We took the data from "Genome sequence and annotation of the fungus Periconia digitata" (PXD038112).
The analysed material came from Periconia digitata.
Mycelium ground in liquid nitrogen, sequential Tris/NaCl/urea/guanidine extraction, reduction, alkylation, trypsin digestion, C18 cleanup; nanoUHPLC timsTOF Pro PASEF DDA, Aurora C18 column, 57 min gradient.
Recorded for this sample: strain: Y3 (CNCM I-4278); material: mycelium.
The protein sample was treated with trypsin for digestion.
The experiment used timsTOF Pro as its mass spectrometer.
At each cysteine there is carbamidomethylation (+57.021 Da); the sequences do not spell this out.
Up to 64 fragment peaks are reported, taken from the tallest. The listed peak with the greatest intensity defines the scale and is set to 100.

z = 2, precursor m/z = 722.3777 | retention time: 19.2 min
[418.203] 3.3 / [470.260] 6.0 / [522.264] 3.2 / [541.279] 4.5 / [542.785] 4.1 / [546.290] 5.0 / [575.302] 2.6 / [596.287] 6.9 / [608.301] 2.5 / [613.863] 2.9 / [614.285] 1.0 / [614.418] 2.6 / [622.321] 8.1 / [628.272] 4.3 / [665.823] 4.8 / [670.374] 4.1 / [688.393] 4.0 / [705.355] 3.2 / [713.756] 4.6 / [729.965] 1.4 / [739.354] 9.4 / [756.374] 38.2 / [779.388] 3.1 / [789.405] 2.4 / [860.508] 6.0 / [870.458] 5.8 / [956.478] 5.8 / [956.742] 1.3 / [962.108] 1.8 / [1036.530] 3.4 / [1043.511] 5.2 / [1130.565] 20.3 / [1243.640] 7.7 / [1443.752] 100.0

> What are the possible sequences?
TVISSSLPNHGFGK (confident)

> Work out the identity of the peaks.
p+ at 1443.752; y7+ at 756.374; y11+ at 1130.565; y7-NH3+ at 739.354; y12++ at 622.321; y12+ at 1243.640; b5-H2O+ at 470.260; y9+ at 956.478; y10+ at 1043.511; b7-H2O+ at 670.374; b7+ at 688.393; b10+ at 1036.530; y10++ at 522.264; b6+ at 575.302

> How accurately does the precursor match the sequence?
The computed m/z is 722.3832; the error is therefore -7.6 ppm.

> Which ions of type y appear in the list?
y7, y9, y10, y11 and y12.

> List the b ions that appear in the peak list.
b6, b7 and b10.

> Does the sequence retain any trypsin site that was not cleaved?
No.